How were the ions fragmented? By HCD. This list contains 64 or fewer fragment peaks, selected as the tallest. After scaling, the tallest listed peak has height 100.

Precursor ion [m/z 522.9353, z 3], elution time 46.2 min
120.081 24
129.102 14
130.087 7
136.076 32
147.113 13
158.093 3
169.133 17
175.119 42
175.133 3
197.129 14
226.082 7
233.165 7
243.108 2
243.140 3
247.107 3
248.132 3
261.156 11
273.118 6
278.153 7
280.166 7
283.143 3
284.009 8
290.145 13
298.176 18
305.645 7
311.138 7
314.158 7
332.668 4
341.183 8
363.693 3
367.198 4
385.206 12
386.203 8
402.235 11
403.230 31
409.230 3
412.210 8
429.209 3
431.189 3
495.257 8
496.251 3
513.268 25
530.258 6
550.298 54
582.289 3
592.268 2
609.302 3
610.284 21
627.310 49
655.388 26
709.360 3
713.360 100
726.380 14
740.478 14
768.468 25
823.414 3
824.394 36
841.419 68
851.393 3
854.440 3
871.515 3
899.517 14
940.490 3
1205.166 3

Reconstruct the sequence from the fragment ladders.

From precursor m/z 522.9353 and charge 3+, the neutral mass comes to 1565.784 Da.

y-ion series, C-terminus onward, starting at 19.018 (water plus a proton):
y1 175.119: +156.101 = R
y2 290.145: +115.026 = D
y3 403.230: +113.085 = L/I
y4 550.298: +147.068 = F
y5 713.360: +163.062 = Y
y6 841.419: +128.059 = Q
y7 940.490: +99.071 = V
Between the last y ion and the whole peptide (MH+): 626.30 = unidentified residues

The b series goes from the N-terminus, and its starting value is a proton (1.007):
b2 197.129: +196.122 = a gap that could be P + V
b3 298.176: +101.047 = T
b4 385.206: +87.030 = S
b5 513.268: +128.062 = Q
b6 627.310: +114.042 = N
b7 726.380: +99.070 = V
b8 854.440: +128.060 = Q

Together the steps give (196.122 Da)TSQNVQYFLDR, with each open stretch written as its mass. Each L may be isoleucine.

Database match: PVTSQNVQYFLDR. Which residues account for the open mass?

- PV: calculated 196.121, observed 196.122
Calculated mass 1565.784 Da; observed 1565.784 Da.

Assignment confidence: 99%
Matched peaks:
120.08  imm F
136.08  imm Y
158.09  y1-NH3
169.13  a2
175.12  y1
197.13  b2
243.11  int. QN
273.12  y2-NH3
280.17  b3-H2O
283.14  int. YF-CO
290.15  y2
298.18  b3
311.14  int. YF
367.20  b4-H2O
385.21  b4
386.20  y3-NH3
403.23  y3
412.21  y6-H2O++
429.21  int. SQNV
431.19  int. TSQN
495.26  b5-H2O
513.27  b5
550.30  y4
609.30  b6-H2O
610.28  b6-NH3
627.31  b6
709.36  b7-NH3
713.36  y5
726.38  b7
823.41  y6-H2O
824.39  y6-NH3
841.42  y6
854.44  b8
940.49  y7